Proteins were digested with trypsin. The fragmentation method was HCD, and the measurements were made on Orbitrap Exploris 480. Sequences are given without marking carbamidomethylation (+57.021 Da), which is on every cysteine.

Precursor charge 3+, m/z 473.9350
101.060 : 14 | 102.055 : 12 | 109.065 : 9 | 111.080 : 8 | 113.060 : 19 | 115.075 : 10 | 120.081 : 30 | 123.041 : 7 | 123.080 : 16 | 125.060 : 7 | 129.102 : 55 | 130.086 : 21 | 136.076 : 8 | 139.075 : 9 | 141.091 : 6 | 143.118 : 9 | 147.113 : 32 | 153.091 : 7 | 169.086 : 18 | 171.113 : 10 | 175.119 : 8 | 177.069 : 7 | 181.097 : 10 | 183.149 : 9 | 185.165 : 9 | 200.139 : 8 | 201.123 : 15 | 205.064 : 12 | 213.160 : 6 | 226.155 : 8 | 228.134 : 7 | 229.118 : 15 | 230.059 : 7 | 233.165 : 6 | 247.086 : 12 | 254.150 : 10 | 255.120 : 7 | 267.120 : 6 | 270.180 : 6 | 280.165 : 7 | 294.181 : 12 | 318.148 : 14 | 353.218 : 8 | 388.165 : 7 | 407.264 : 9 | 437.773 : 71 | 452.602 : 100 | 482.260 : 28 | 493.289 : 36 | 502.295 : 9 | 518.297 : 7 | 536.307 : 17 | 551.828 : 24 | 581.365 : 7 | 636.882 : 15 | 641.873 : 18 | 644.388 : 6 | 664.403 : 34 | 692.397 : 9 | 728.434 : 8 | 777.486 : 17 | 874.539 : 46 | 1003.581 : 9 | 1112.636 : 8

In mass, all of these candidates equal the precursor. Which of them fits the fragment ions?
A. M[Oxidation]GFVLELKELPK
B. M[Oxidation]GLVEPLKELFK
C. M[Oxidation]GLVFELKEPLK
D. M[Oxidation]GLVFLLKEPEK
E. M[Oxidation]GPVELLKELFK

Option: B; peptide: M[Oxidation]GLVEPLKELFK.

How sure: secure
Fragment ions: y1 +K at 147.113, y2 +F at 294.181, y3 +L at 407.264, y4 +E at 536.307, y5 +K at 664.403, y6 +L at 777.486, y7 +P at 874.539, y7++ at 437.773, y8 +E at 1003.581, y8++ at 502.295, y9++ +V at 551.828, y11++ +GL at 636.882, b2 +M[Oxidation]G at 205.064, b3 +L at 318.148, y1-H2O at 129.102, y1-NH3 at 130.086, y4-H2O at 518.297, y8-H2O++ at 493.289, b3-CH4SO at 254.150, b4-CH4SO at 353.218, b5-CH4SO at 482.260, b7-CH4SO at 692.397, a2 at 177.069, p-CH4SO+++ at 452.602, int(GL-CO) at 143.118, int(GL) at 171.113, int(LV-CO) at 185.165, int(VE-CO) at 201.123, int(LV) at 213.160, int(VE) at 229.118, int(GLV) at 270.180, int(PLKEL) at 581.365, int(PLKELF) at 728.434, imm(E) at 102.055, imm(F) at 120.081